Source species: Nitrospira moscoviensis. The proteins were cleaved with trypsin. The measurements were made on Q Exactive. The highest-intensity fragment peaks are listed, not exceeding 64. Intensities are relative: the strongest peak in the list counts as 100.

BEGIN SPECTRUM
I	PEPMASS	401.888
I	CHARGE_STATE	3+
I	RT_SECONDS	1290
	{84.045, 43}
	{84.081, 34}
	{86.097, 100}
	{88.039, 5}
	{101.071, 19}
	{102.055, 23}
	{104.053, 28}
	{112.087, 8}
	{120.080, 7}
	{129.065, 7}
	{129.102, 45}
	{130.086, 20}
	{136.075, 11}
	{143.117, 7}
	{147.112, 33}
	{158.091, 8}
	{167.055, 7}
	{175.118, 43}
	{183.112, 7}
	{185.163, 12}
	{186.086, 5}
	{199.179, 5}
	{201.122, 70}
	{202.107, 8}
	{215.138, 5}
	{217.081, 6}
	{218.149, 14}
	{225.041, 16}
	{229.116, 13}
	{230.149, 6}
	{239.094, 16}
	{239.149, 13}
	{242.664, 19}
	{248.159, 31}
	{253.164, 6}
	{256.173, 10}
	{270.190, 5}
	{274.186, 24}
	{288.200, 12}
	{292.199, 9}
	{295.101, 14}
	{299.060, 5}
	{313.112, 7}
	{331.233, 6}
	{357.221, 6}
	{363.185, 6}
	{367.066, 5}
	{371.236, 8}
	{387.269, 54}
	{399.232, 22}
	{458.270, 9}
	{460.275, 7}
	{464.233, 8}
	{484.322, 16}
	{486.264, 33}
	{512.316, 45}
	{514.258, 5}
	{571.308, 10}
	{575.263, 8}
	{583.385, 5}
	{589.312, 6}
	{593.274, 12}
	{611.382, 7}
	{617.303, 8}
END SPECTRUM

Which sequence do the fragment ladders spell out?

Precursor at m/z 401.888 and 3+, hence neutral mass 1202.642 Da.

y ions: C-terminus first, starting mass water plus a proton (19.018):
y1 147.112: +128.094 = K
y2 248.159: +101.047 = T
y3 363.185: +115.026 = D
y4 464.233: +101.048 = T
y5 593.274: +129.041 = E
Subtracting the last y ion from MH+: 610.38 = an unread stretch

The b ions, taken from the N-terminus, build up from a proton (1.007):
b2 270.190: +269.183 = tentatively L/I + R, order unknown
b3 399.232: +129.042 = E
b4 512.316: +113.084 = L/I
b5 611.382: +99.066 = V

Result: [269.183]ELVETDTK, incomplete where a mass is shown. I and L are not distinguished.

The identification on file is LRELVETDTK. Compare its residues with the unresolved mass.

- LR: calculated 269.185, observed 269.183
Its calculated mass is 1202.651 Da, and the precursor gives 1202.642.

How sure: almost certain, 99%
Marked peaks: 84.045 Imm-E-H2O | 84.081 Imm-K-NH3 | 86.097 Imm-L/I | 88.039 Imm-D | 102.055 Imm-E | 112.087 Imm-R-NH3 | 129.102 y1-H2O | 130.086 y1-NH3 | 147.112 y1 | 230.149 y2-H2O | 248.159 y2 | 253.164 b2-NH3 | 270.190 b2 | 363.185 y3 | 371.236 a3 | 399.232 b3 | 464.233 y4 | 484.322 a4 | 512.316 b4 | 575.263 y5-H2O | 583.385 a5 | 593.274 y5 | 611.382 b5